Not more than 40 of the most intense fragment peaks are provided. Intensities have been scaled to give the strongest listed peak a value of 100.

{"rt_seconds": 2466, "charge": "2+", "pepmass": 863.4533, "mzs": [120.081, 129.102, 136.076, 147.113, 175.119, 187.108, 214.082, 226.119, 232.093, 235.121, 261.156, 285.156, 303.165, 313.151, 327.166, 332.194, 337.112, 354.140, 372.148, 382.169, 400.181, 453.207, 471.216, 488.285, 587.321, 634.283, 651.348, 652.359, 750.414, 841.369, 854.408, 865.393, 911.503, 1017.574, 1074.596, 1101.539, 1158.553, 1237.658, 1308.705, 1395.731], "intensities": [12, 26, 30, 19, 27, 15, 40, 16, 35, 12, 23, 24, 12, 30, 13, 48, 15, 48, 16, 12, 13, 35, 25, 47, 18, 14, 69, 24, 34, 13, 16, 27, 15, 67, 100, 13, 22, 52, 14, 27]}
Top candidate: SGSVSAYGPGLVYGVANK
Certainty: 0.90
Competing matches: none close
Modifications: none
Chemical formula: C77H120N20O25
Calculated mass: 1724.8733 Da
Error: +10.8 ppm
Bonds covered: 12 of 17
Observed mass: 1724.892 Da
Specificity: one end was not made by the enzyme
Ions assigned:
mz,ion
129.102,y1-H2O
136.076,imm. Y
147.113,y1
187.108,int SV
214.082,b3-H2O
232.093,b3
261.156,y2
285.156,int VAN
313.151,b4-H2O
332.194,y3
400.181,b5-H2O
471.216,b6-H2O
488.285,y5
587.321,int PGLVYG
634.283,b7-H2O
651.348,y6
750.414,y7
1017.574,y10
1074.596,y11
1237.658,y12
1308.705,y13
1395.731,y14

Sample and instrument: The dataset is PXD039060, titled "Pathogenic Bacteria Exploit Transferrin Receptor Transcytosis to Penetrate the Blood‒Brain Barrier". Material from Homo sapiens was analysed. Recorded for this sample: strain: HBMEC (human brain microvascular endothelial cells). Enzyme: trypsin. The instrument was Q Exactive HF, and the fragmentation method was HCD.